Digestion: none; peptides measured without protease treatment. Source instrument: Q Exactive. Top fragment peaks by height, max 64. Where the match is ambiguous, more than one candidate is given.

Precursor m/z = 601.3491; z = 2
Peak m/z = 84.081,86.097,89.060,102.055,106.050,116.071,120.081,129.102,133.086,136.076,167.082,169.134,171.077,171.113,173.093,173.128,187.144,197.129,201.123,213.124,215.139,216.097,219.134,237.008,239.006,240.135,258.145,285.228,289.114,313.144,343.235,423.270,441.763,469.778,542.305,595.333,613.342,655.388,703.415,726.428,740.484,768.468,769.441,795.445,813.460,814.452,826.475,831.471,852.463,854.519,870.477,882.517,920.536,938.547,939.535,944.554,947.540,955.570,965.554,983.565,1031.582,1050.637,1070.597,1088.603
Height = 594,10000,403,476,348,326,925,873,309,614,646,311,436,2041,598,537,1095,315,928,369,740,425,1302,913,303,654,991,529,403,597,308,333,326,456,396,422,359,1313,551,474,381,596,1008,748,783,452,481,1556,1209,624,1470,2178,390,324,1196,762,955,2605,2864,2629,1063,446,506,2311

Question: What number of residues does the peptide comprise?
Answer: Its length is 11 residues.

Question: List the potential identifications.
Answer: LGSLQRLNTLS
Confidence: 0.99

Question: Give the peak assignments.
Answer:
| m/z | ion |
|---|---|
| 86.097 | immonium L/I |
| 106.050 | y1+ |
| 171.113 | b2+ |
| 187.144 | internal TL-CO |
| 197.129 | internal TL-H2O |
| 201.123 | y2-H2O+ |
| 215.139 | internal TL |
| 216.097 | internal NT |
| 219.134 | y2+ |
| 240.135 | b3-H2O+ |
| 258.145 | b3+ |
| 441.763 | b8++ |
| 655.388 | b6+ |
| 703.415 | y6+ |
| 740.484 | a7+ |
| 768.468 | b7+ |
| 813.460 | y7-H2O+ |
| 831.471 | y7+ |
| 854.519 | a8+ |
| 882.517 | b8+ |
| 944.554 | y8+ |
| 955.570 | a9+ |
| 965.554 | b9-H2O+ |
| 983.565 | b9+ |
| 1031.582 | y9+ |
| 1070.597 | y10-H2O+ |
| 1088.603 | y10+ |

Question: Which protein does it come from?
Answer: Ameloblastin (AMBN, Q9NP70), residues 50 to 60.